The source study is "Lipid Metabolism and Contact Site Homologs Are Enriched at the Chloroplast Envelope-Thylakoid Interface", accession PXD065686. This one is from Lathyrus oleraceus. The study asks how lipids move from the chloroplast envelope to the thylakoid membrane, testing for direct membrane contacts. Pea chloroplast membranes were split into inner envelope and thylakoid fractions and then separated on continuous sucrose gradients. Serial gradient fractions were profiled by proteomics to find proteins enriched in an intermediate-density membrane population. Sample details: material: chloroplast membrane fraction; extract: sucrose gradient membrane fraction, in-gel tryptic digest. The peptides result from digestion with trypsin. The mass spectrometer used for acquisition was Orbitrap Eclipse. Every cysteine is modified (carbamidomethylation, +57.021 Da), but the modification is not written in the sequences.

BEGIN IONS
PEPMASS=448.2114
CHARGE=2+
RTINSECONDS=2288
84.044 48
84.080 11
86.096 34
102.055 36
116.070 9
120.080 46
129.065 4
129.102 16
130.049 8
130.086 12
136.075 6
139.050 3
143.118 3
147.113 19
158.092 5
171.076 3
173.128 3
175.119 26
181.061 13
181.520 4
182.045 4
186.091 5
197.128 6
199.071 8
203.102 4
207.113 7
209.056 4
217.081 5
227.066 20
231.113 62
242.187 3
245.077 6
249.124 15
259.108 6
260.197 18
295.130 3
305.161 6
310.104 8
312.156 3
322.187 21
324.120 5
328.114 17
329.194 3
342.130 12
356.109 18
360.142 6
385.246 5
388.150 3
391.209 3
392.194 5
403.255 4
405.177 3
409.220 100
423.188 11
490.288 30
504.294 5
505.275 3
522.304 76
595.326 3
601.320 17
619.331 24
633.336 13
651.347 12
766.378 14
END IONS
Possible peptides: {"EDEIFSR": 0.80, "EDEISFR": 0.20}
Two adjacent residues could be the other way round.
Fragment assignments (first sequence): {"175.119": "y1", "409.220": "y3", "522.304": "y4", "651.347": "y5", "766.378": "y6", "245.077": "b2", "158.092": "y1-NH3", "391.209": "y3-H2O", "392.194": "y3-NH3", "504.294": "y4-H2O", "505.275": "y4-NH3", "633.336": "y5-H2O", "227.066": "b2-H2O", "356.109": "b3-H2O", "102.055": "a1", "217.081": "a2", "84.044": "immonium E-H2O", "86.096": "immonium L/I", "120.080": "immonium F"}